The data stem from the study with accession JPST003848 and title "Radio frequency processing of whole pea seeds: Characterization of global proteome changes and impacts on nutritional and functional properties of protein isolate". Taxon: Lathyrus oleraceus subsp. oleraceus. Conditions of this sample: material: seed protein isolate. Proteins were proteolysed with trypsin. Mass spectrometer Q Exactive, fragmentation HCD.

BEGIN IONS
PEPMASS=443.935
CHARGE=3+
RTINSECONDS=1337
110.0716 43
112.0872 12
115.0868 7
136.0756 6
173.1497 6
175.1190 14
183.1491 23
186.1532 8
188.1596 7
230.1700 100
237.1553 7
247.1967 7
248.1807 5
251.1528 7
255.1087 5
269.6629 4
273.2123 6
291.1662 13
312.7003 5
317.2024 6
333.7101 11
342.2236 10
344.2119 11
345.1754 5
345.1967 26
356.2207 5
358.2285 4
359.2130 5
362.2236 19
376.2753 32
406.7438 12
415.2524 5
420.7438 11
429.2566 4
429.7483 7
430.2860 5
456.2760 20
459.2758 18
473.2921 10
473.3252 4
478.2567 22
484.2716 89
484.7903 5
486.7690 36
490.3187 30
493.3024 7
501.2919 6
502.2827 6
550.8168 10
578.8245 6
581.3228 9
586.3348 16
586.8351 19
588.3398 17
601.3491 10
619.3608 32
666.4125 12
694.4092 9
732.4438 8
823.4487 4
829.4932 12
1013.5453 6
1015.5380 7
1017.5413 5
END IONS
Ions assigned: [(230.1700, "intact tag"), (484.2716, "b2-17"), (376.2753, "y1"), (619.3608, "y3"), (490.3187, "y2"), (345.1967, "b1"), (291.1662, "b3-17^2+"), (112.0872, "imm R-17"), (829.4932, "y5"), (420.7438, "b5^2+"), (601.3491, "y3-18"), (473.2921, "y2-17"), (694.4092, "b4-17"), (581.3228, "b3-17"), (732.4438, "y4"), (493.3024, "y6^2+"), (251.1528, "b2^2+"), (317.2024, "a1"), (356.2207, "b4^2+"), (415.2524, "y5^2+"), (484.7903, "y6-17^2+"), (823.4487, "b5-17")]
Putative IDs:
#1 [+229.1629]-DRPIENK[+229.1629] (0.99)
Modifications: a TMT 6/10/11-plex tag on the N-terminus and a TMT 6/10/11-plex tag on K7; Calculated mass: 1328.7818 Da; Intensity explained: 49%; From protein: Amine oxidase (KIW84_053182, A0A9D4WPS3)